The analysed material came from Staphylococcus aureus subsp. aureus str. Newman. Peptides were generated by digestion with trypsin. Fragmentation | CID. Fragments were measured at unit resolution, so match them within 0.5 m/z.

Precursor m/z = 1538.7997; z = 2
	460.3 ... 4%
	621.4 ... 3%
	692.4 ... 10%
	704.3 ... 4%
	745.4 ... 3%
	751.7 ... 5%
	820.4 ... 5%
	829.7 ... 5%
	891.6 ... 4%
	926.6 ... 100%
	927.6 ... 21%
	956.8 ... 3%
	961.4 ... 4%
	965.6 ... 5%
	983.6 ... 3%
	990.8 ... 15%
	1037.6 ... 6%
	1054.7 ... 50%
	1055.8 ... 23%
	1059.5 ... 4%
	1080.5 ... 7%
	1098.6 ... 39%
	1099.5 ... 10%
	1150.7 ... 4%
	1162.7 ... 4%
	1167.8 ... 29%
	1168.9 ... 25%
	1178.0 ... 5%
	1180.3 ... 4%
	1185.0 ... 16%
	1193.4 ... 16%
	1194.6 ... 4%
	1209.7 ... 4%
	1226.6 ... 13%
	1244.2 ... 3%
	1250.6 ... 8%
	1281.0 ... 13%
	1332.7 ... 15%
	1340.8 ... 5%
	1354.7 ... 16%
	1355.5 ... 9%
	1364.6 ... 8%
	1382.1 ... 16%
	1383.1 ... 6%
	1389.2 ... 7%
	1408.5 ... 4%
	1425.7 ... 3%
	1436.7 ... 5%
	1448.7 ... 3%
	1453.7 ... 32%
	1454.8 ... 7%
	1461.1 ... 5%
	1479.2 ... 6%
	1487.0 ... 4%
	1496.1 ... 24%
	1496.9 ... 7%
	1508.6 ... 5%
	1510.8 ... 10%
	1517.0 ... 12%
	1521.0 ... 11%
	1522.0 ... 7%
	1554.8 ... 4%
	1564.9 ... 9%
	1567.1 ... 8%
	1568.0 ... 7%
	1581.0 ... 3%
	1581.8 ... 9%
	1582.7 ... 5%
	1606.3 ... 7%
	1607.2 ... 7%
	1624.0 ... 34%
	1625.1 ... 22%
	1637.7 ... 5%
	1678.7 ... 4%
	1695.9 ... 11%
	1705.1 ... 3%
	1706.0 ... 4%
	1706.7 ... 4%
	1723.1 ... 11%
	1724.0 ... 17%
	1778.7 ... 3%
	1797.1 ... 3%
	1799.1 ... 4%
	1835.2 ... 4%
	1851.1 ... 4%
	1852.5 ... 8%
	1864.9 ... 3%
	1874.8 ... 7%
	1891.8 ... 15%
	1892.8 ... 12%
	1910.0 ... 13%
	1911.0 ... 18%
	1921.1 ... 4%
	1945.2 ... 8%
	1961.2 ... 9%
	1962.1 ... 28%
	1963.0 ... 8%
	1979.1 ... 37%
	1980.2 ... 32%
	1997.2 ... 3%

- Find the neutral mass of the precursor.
  Neutral mass = 2 × (m/z − 1.00728) = 3075.585 Da.

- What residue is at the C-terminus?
  The residue is arginine (R).

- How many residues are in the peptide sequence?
  The peptide has 27 residues.

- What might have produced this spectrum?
  HYLYDQYDQQVGANTIIKPGLQASVVR (prob. 99%)

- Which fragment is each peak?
  y4	460.3
y8	829.7
y9	926.6
y10	1054.7
y11	1167.8
y12	1281.0
y13	1382.1
y14	1496.1
y15	1567.1
y16	1624.0
y17	1723.1
y18	1851.1
y19	1979.1
y22²⁺	1193.4
y23²⁺	1250.6
b5	692.4
b6	820.4
b7	983.6
b8	1098.6
b9	1226.6
b10	1354.7
b11	1453.7
b12	1510.8
b13	1581.8
b14	1695.9
b16	1910.0
y10-NH3	1037.6
y11-NH3	1150.7
y17-H2O	1705.1
y17-NH3	1706.0
y19-H2O	1961.2
y19-NH3	1962.1
b7-H2O	965.6
b8-H2O	1080.5
b11-NH3	1436.7
b14-NH3	1678.7
a11	1425.7
y9 M+1	927.6
y10 M+1	1055.8
b8 M+1	1099.5
y11 M+1	1168.9
b10 M+1	1355.5
y13 M+1	1383.1
b11 M+1	1454.8
y14 M+1	1496.9
y15 M+1	1568.0
b13 M+1	1582.7
y16 M+1	1625.1
b16 M+1	1911.0
y19-NH3 M+1	1963.0
y19 M+1	1980.2

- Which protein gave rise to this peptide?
  Phosphoribosylformylglycinamidine synthase subunit PurL (purL, A6QFS7), residues 419 to 445.

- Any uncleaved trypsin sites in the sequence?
  Count: 0.